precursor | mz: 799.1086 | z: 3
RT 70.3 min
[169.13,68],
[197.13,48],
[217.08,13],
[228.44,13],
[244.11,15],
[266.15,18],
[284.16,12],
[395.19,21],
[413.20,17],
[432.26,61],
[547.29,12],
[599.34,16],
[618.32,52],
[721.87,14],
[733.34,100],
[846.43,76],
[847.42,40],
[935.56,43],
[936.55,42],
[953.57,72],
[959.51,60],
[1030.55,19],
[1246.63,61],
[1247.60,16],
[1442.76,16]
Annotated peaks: 432.26 y4+; 547.29 y5+ +D; 618.32 y6+ +A; 733.34 y7+ +D; 846.43 y8+ +L; 959.51 y9+ +L; 1030.55 y10+ +A; 1246.63 y12+ +SE; 1442.76 y14+ +PV; 721.87 y14++; 953.57 b8+; 935.56 b8-H2O+; 936.55 b8-NH3+; 169.13 int. PV-CO; 197.13 int. PV; 217.08 int. SE; 266.15 int. PVS-H2O; 284.16 int. PVS; 413.20 int. PVSE
Best candidate: QLKEIDLLPVSEALLDADGISR - very likely
Formula: C105H179N27O36
Monoisotopic mass: 2394.3006 Da
Error: +1.4 ppm
Explained intensity: 87%
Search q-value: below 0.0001
From protein: Transcription-repair-coupling factor (mfd, A0A0H3C9F5)
Precursor neutral mass: 2394.304 Da
Stretches of unproven order: Q1-L8, P9-V10, S11-E12, G19-R22

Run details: In terms of species, the sample is from Caulobacter vibrioides. The study maps protein interaction partners of the cell-division regulator DipM and its autolysin targets in Caulobacter crescentus by crosslinking co-immunoprecipitation and mass spectrometry. These runs belong to the SdpA-FLAG bait experiment, in which the FLAG-tagged lytic transglycosylase SdpA is compared with an untagged SdpA control strain. Recorded for this sample: strain: NA1000 derivative; material: cells; extract: anti-FLAG co-immunoprecipitation after formaldehyde crosslinking. Digestion: trypsin. Recorded with HCD fragmentation (instrument: Q Exactive Plus).